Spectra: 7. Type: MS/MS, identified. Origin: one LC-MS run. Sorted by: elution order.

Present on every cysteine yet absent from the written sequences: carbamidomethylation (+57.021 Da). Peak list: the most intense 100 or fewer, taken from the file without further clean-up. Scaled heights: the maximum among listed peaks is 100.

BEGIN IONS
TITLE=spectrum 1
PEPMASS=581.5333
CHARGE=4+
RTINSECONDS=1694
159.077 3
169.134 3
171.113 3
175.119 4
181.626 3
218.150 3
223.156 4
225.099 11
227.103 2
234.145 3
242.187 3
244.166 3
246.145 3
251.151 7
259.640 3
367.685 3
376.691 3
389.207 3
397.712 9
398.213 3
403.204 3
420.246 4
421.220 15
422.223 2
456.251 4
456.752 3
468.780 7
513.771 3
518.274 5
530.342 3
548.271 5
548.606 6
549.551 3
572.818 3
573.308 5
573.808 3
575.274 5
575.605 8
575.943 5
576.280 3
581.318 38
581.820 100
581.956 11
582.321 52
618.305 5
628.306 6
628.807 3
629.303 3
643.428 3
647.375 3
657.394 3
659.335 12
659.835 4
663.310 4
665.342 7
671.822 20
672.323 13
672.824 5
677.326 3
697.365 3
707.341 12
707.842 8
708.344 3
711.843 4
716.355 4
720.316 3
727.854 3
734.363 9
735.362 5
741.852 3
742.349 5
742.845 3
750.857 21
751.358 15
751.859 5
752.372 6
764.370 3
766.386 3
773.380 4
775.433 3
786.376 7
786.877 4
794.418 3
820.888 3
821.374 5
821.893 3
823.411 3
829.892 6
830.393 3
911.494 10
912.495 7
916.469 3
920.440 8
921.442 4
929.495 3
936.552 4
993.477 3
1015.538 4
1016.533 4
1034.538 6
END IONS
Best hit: SHPVPFSASASNDNHQAGVTTAK
Confidence: 99%
Mods: none
Measured neutral mass: 2322.104 Da
Peaks accounted for: 159.077 internal-SA, 218.150 y2, 225.099 b2, 259.640 b5^2, 367.685 b7-H2O^2, 376.691 b7^2, 420.246 y4, 421.220 b4, 422.223 b4 isotope, 513.771 y10^2, 518.274 b5, 628.306 y12^2, 628.807 y12^2 isotope, 629.303 y12^2 2nd isotope, 647.375 y7, 663.310 y13-NH3^2, 665.342 b6, 671.822 y13^2, 672.323 y13^2 isotope, 672.824 y13^2 2nd isotope, 707.341 y14^2, 707.842 y14^2 isotope, 708.344 y14^2 2nd isotope, 734.363 b7-H2O, 735.362 b7-H2O isotope, 741.852 y15-H2O^2, 742.349 y15-NH3^2, 742.845 y15-NH3^2 isotope, 750.857 y15^2, 751.358 y15^2 isotope, 751.859 y15^2 2nd isotope, 752.372 b7, 775.433 y8, 786.376 y16^2, 786.877 y16^2 isotope, 820.888 y17-H2O^2, 821.374 y17-NH3^2, 823.411 b8, 829.892 y17^2, 830.393 y17^2 isotope

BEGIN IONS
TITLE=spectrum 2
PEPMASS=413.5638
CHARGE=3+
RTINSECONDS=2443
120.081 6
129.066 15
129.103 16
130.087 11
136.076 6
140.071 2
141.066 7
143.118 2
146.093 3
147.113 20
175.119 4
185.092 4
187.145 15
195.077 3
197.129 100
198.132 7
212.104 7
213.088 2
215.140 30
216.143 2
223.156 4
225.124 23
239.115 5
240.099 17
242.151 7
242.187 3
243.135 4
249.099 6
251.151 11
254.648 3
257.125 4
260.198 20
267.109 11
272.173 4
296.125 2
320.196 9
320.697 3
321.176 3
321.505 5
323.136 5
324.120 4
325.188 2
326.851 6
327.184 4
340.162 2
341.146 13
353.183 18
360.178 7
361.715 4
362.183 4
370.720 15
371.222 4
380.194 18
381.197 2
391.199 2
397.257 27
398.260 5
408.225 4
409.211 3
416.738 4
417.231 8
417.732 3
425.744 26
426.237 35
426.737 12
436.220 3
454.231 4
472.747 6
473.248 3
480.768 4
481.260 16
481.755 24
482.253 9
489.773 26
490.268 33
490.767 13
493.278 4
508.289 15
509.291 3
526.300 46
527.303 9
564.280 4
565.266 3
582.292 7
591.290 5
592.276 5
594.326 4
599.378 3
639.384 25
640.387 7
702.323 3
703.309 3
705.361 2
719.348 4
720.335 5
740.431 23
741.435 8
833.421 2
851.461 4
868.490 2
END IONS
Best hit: ELQQTLEHLK
Confidence: 99%
Mods: none
Measured neutral mass: 1237.670 Da
Peaks accounted for: 129.103 y1-H2O, 130.087 y1-NH3, 147.113 y1, 215.140 a2, 216.143 a2 isotope, 223.156 internal-HL-CO, 225.124 b2-H2O, 239.115 internal-EH-CO, 242.151 internal-LQ, 242.187 y2-H2O, 243.135 b2, 249.099 internal-EH-H2O, 251.151 internal-HL, 254.648 y4-H2O^2, 257.125 internal-QQ, 260.198 y2, 267.109 internal-EH, 320.196 y5^2, 320.697 y5^2 isotope, 353.183 b3-H2O, 361.715 y6-H2O^2, 362.183 internal-LEH-H2O, 370.720 y6^2, 371.222 y6^2 isotope, 380.194 internal-LEH, 381.197 internal-LEH isotope, 397.257 y3, 398.260 y3 isotope, 425.744 y7-H2O^2, 426.237 y7-NH3^2, 426.737 y7-NH3^2 isotope, 489.773 y8-H2O^2, 490.268 y8-NH3^2, 490.767 y8-NH3^2 isotope, 493.278 internal-LEHL, 508.289 y4-H2O, 509.291 y4-H2O isotope, 526.300 y4, 527.303 y4 isotope, 582.292 b5-H2O, 639.384 y5, 640.387 y5 isotope, 740.431 y6, 741.435 y6 isotope, 851.461 y7-NH3, 868.490 y7

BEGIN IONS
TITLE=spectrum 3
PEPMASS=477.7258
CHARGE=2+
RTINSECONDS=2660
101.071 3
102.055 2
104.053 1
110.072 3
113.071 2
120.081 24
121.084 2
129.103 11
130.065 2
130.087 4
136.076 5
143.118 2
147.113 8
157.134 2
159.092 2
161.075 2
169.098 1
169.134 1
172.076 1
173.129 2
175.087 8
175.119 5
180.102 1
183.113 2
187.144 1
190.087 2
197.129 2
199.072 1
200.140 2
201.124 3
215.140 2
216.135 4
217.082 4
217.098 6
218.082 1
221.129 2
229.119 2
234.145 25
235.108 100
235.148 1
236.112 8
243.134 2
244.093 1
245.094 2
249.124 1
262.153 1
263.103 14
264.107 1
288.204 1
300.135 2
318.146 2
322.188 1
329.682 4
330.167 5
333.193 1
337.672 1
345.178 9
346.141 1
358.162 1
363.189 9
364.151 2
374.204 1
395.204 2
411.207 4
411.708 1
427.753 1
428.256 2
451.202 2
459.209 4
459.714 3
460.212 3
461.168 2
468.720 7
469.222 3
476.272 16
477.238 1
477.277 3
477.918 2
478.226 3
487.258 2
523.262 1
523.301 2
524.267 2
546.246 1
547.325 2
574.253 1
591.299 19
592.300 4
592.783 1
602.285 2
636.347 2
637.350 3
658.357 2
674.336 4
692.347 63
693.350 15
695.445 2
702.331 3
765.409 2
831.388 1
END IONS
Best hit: DFTDIESK
Confidence: 99%
Mods: none
Measured neutral mass: 953.437 Da
Peaks accounted for: 102.055 Imm-E, 120.081 Imm-F, 121.084 Imm-F isotope, 129.103 y1-H2O, 130.087 y1-NH3, 147.113 y1, 199.072 internal-TD-H2O, 201.124 internal-DI-CO, 215.140 internal-IE-CO, 216.135 y2-H2O, 217.082 internal-TD, 221.129 internal-FT-CO, 229.119 internal-DI, 234.145 y2, 235.108 a2, 235.148 y2 isotope, 236.112 a2 isotope, 243.134 internal-IE, 245.094 b2-H2O, 249.124 internal-FT, 263.103 b2, 264.107 b2 isotope, 330.167 internal-TDI, 337.672 y6-H2O^2, 345.178 y3-H2O, 346.141 b3-H2O, 358.162 internal-DIE, 363.189 y3, 364.151 b3, 411.207 y7-H2O^2, 411.708 y7-H2O^2 isotope, 459.209 internal-TDIE, 461.168 b4-H2O, 468.720 parent-H2O^2, 469.222 parent-H2O^2 isotope, 477.238 internal-FTDI, 574.253 b5-H2O, 591.299 y5, 592.300 y5 isotope, 674.336 y6-H2O, 692.347 y6, 693.350 y6 isotope

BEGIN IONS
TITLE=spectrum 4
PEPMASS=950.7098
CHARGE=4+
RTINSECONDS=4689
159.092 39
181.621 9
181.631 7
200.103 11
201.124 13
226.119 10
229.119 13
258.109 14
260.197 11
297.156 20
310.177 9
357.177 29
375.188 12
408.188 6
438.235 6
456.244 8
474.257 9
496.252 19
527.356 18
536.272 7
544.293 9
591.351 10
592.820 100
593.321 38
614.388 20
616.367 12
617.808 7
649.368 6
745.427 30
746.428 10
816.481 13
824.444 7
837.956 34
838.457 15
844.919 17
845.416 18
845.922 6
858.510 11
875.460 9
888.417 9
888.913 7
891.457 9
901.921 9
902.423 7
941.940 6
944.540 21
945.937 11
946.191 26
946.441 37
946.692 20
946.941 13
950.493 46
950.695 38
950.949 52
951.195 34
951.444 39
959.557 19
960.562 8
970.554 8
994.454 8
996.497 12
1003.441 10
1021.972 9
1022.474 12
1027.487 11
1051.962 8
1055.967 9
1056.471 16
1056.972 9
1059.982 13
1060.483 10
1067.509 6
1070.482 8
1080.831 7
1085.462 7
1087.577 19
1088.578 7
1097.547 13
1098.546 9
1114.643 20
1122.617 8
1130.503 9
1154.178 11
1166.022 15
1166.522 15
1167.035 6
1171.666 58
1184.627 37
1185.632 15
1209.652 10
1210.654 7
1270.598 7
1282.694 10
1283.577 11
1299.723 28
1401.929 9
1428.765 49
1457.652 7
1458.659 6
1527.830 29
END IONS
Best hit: AQPGAAPGLYQQSAEGSSSQGTTSNSQSYTIMSPAVLK
Confidence: 90%
Mods: none
Measured neutral mass: 3798.810 Da
Peaks accounted for: 200.103 b2, 260.197 y2, 297.156 b3, 408.188 b5-NH3, 496.252 b6, 527.356 y5, 614.388 y6, 745.427 y7, 746.428 y7 isotope, 858.510 y8, 959.557 y9, 960.562 y9 isotope, 1122.617 y10, 1209.652 y11, 1210.654 y11 isotope

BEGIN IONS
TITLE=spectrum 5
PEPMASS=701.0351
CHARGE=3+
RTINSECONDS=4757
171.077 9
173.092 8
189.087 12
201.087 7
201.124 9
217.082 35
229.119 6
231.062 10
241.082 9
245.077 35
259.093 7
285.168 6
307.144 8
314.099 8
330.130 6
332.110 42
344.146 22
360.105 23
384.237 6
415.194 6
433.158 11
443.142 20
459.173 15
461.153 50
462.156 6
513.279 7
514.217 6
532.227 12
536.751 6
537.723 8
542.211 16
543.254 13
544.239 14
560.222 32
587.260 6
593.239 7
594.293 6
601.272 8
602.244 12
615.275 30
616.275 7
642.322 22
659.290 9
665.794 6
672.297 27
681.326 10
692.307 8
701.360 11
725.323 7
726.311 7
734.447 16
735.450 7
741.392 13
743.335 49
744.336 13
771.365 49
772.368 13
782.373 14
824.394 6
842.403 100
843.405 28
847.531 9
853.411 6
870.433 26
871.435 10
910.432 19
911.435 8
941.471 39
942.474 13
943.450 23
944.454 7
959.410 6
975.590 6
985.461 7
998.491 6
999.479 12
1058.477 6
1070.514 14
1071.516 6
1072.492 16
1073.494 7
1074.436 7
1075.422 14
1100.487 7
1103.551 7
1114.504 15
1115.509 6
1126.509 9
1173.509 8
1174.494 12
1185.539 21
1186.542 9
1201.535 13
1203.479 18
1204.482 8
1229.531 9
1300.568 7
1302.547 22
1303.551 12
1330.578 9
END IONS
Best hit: VPVPEVLLQSEGATSSSICK
Confidence: 90%
Mods: only the fixed ones
Measured neutral mass: 2100.083 Da
Peaks accounted for: 307.144 y2, 594.293 y5, 681.326 y6, 734.447 b7, 735.450 b7 isotope, 782.373 y7, 847.531 b8, 853.411 y8, 910.432 y9, 911.435 y9 isotope, 975.590 b9, 1126.509 y11

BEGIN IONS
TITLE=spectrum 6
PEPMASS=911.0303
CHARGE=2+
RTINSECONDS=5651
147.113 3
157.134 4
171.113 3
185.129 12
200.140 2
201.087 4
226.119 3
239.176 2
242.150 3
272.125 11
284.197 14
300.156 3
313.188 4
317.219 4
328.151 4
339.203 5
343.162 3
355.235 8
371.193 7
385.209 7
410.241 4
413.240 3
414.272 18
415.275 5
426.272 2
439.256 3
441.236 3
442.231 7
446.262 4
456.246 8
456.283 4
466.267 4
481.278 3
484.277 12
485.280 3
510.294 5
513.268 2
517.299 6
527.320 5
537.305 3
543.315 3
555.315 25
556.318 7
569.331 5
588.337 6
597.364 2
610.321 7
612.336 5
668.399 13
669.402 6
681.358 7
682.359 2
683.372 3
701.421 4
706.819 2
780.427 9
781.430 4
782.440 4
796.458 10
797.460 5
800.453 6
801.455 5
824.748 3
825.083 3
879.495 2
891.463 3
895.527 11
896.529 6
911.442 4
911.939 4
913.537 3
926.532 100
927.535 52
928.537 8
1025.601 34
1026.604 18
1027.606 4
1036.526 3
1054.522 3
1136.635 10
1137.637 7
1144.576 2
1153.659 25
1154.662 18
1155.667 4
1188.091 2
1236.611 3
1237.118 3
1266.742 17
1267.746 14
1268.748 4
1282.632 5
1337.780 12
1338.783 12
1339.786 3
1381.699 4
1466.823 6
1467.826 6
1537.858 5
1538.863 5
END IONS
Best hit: ALVAEALQVPQLAAEAVK
Confidence: 99%
Mods: none
Measured neutral mass: 1820.046 Da
Peaks accounted for: 147.113 y1, 157.134 a2, 171.113 internal-VA, 185.129 b2, 201.087 internal-AE, 226.119 internal-PQ, 242.150 internal-LQ, 272.125 internal-AEA, 284.197 b3, 300.156 internal-VAE, 313.188 internal-ALQ, 317.219 y3, 339.203 internal-PQL, 343.162 internal-AAEA, 355.235 b4, 371.193 internal-VAEA, 385.209 internal-AEAL, 410.241 internal-PQLA, 413.240 internal-LVAE, 442.231 internal-EALQ, 446.262 y4, 456.283 a5, 466.267 b5-H2O, 481.278 internal-PQLAA, 484.277 b5, 485.280 b5 isotope, 517.299 y5, 527.320 a6, 537.305 b6-H2O, 555.315 b6, 556.318 b6 isotope, 588.337 y6, 610.321 internal-PQLAAE, 668.399 b7, 669.402 b7 isotope, 701.421 y7, 796.458 b8, 797.460 b8 isotope, 895.527 b9, 896.529 b9 isotope, 926.532 y9, 927.535 y9 isotope, 928.537 y9 2nd isotope, 1025.601 y10, 1026.604 y10 isotope, 1027.606 y10 2nd isotope, 1136.635 y11-NH3, 1137.637 y11-NH3 isotope, 1153.659 y11, 1154.662 y11 isotope, 1155.667 y11 2nd isotope, 1266.742 y12, 1267.746 y12 isotope, 1268.748 y12 2nd isotope, 1337.780 y13, 1338.783 y13 isotope, 1339.786 y13 2nd isotope, 1466.823 y14, 1467.826 y14 isotope, 1537.858 y15, 1538.863 y15 isotope

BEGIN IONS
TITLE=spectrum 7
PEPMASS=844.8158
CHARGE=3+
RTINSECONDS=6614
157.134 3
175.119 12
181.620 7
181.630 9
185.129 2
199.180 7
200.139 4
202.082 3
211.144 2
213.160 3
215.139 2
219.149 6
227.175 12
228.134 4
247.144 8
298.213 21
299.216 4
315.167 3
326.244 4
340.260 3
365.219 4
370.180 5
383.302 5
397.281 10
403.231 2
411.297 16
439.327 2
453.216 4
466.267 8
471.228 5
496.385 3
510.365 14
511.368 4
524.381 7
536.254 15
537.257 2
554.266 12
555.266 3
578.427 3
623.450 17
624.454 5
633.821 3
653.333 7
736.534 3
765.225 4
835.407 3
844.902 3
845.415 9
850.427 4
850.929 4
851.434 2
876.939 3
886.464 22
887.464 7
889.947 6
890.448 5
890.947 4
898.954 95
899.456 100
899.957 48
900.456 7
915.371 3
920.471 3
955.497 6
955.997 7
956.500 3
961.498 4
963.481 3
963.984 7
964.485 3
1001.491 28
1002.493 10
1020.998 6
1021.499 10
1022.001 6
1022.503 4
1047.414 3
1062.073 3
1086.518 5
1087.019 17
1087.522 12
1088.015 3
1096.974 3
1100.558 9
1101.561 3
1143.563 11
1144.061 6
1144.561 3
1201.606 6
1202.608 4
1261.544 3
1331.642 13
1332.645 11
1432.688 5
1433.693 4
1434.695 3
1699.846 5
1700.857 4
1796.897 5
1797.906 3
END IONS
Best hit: LLAILVIPPAVTPGTDQLGMFTHK
Confidence: 99%
Mods: none
Measured neutral mass: 2531.426 Da
Peaks accounted for: 199.180 a2, 227.175 b2, 298.213 b3, 299.216 b3 isotope, 326.244 internal-ILV, 365.219 internal-PPAV, 383.302 a4, 397.281 internal-AILV, 411.297 b4, 439.327 internal-ILVI, 466.267 internal-PPAVT, 496.385 a5, 524.381 b5, 623.450 b6, 624.454 b6 isotope, 736.534 b7, 850.427 y16^2, 850.929 y16^2 isotope, 851.434 y16^2 2nd isotope, 889.947 y17-H2O^2, 890.448 y17-H2O^2 isotope, 890.947 y17-H2O^2 2nd isotope, 898.954 y17^2, 899.456 y17^2 isotope, 899.957 y17^2 2nd isotope, 900.456 y17^2 3rd isotope, 955.497 y18^2, 955.997 y18^2 isotope, 956.500 y18^2 2nd isotope, 961.498 y8, 1331.642 y12, 1332.645 y12 isotope, 1432.688 y13, 1433.693 y13 isotope, 1434.695 y13 2nd isotope, 1699.846 y16, 1700.857 y16 isotope, 1796.897 y17, 1797.906 y17 isotope

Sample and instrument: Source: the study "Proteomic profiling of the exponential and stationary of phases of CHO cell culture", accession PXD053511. Organism: Cricetulus griseus. Cells treated briefly with cycloheximide, pelleted, RIPA lysis with sonication, semi-automated SP3 tryptic digestion; nano-LC C18 (50 cm PepMap) 140 min gradient, Orbitrap Eclipse positive-mode DDA with HCD, Orbitrap MS2. Peptides were produced with trypsin as the protease. Which instrument and fragmentation? Orbitrap Eclipse and HCD.